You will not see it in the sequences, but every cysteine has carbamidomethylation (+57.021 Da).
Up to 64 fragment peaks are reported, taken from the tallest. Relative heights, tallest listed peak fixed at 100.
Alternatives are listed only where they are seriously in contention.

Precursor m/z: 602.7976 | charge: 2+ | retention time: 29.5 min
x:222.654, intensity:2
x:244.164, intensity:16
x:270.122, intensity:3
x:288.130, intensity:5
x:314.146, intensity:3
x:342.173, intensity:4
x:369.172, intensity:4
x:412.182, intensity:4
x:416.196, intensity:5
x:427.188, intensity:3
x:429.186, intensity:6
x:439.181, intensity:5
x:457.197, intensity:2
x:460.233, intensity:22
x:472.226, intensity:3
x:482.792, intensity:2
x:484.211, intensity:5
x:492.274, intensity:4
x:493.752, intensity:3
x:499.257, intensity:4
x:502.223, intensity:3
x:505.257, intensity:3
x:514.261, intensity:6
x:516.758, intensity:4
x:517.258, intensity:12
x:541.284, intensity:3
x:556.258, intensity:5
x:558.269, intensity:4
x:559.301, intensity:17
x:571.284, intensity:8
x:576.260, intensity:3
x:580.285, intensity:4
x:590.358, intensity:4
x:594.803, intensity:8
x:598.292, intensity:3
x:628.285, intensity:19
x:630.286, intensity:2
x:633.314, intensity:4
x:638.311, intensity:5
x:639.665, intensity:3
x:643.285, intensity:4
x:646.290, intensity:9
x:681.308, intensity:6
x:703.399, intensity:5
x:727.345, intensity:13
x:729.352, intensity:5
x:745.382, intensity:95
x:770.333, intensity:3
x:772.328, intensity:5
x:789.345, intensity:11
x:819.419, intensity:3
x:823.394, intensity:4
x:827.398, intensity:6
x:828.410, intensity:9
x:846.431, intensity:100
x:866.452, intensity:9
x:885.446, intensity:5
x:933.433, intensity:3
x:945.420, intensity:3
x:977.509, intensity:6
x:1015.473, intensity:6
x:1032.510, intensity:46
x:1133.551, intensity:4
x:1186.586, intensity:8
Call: ATWTWVTDPK
Estimated confidence: high, 99%
Competing matches: n/a
Modifications: none; Molecular formula: C57H81N13O16; Precursor mass error: -9.8 ppm; Cleavages seen: 7 of 9; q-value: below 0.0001; Order not shown by the fragments: T7-D8, P9-K10
Assignments:
- 244.164: y2
- 270.122: internal TW-H2O
- 288.130: internal TW
- 460.233: y4
- 502.223: internal WVTD
- 516.758: y8²⁺
- 541.284: y5-H2O
- 558.269: y9-H2O²⁺
- 559.301: y5
- 628.285: b5-H2O
- 646.290: b5
- 727.345: b6-H2O
- 745.382: y6
- 828.410: b7-H2O
- 846.431: y7
- 1015.473: y8-NH3
- 1032.510: y8
- 1133.551: y9

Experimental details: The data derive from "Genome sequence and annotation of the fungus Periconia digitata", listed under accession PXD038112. The sample was sourced from Periconia digitata. Recorded for this sample: strain: Y3 (CNCM I-4278); material: mycelium. Cleavage enzyme: trypsin. MS used: timsTOF Pro.